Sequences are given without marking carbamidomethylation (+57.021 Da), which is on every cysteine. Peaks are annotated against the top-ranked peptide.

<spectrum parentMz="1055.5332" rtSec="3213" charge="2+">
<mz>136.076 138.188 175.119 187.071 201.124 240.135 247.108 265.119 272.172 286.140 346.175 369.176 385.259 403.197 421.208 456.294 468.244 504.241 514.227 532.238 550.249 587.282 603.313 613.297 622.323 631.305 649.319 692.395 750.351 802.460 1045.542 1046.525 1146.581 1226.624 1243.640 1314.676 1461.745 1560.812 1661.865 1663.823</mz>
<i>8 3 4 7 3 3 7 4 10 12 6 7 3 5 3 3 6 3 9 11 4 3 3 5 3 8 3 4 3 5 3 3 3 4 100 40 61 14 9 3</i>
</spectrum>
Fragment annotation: y1 +R 175.119, y2 +P 272.172, y3 +L 385.259, y4 +A 456.294, y7 +AFQ 802.460, y9 +NE 1045.542, y10 +T 1146.581, y11 +P 1243.640, y11++ 622.323, y12 +A 1314.676, y13 +F 1461.745, y14 +V 1560.812, y15 +T 1661.865, b2 +EG 187.071, b3 +V 286.140, b5 +YT 550.249, b6 +V 649.319, y11-NH3 1226.624, b5-H2O 532.238, b6-H2O 631.305, precursor-H2O++ 1046.525, internal TV 201.124, internal YT-H2O 247.108, internal YT 265.119, internal GVYT 421.208, imm Y 136.076
First choice: EGVYTVFAPTNEAFQALPR
Confidence: 99%
Alternatives: none
Formula: C97H144N24O29; Precursor error: -0.6 ppm; Matched intensity: 84%; Bonds covered: 14 of 18; Organism: Bos taurus

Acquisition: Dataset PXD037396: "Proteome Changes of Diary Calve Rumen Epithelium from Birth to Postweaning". Taxon: Bos taurus. Sample conditions: strain: Holstein; material: rumen epithelium. Digestion enzyme: trypsin. Instrument: Q Exactive HF, HCD.